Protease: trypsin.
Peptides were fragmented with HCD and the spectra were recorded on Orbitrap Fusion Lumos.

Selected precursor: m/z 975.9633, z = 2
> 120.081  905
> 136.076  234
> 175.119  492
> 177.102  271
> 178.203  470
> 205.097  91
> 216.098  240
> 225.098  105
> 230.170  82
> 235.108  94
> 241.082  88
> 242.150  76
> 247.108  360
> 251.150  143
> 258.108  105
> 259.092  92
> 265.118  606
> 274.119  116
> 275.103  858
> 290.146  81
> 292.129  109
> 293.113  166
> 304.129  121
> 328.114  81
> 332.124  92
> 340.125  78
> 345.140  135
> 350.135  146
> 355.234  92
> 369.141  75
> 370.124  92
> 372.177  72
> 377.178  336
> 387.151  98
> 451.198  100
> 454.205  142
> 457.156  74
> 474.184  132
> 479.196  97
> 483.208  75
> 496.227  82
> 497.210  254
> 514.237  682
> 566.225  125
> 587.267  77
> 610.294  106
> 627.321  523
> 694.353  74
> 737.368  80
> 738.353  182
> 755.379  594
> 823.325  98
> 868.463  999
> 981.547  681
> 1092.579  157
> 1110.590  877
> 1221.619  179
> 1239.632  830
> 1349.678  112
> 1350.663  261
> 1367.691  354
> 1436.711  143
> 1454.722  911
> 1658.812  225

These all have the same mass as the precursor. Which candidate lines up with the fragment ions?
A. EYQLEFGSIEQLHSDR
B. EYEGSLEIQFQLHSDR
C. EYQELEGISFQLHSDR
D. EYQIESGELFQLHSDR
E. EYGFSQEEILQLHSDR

E, namely EYGFSQEEILQLHSDR.

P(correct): 99%
Peak identities:
Imm-F: 120.08
Imm-Y: 136.08
y1: 175.12
internal GF-CO: 177.10
internal GF: 205.10
internal SQ: 216.10
internal HS: 225.10
internal FS: 235.11
internal EE-H2O: 241.08
internal LQ: 242.15
internal LH: 251.15
internal QE: 258.11
internal EE: 259.09
a2: 265.12
internal GFS-H2O: 274.12
b2-H2O: 275.10
y2: 290.15
internal GFS: 292.13
b2: 293.11
b3-H2O: 332.12
internal HSD: 340.13
internal SQE: 345.14
b3: 350.14
internal ILQ: 355.23
internal QEE-H2O: 369.14
internal EEI: 372.18
y3: 377.18
internal QEE: 387.15
internal SQEE: 474.18
b4-H2O: 479.20
y4-H2O: 496.23
y4: 514.24
b5-H2O: 566.23
y5-NH3: 610.29
y5: 627.32
y6-H2O: 737.37
y6-NH3: 738.35
y6: 755.38
b7-H2O: 823.33
y7: 868.46
y8: 981.55
y9-H2O: 1092.58
y9: 1110.59
y10-H2O: 1221.62
y10: 1239.63
y11-H2O: 1349.68
y11-NH3: 1350.66
y11: 1367.69
y12-H2O: 1436.71
y12: 1454.72
y14: 1658.81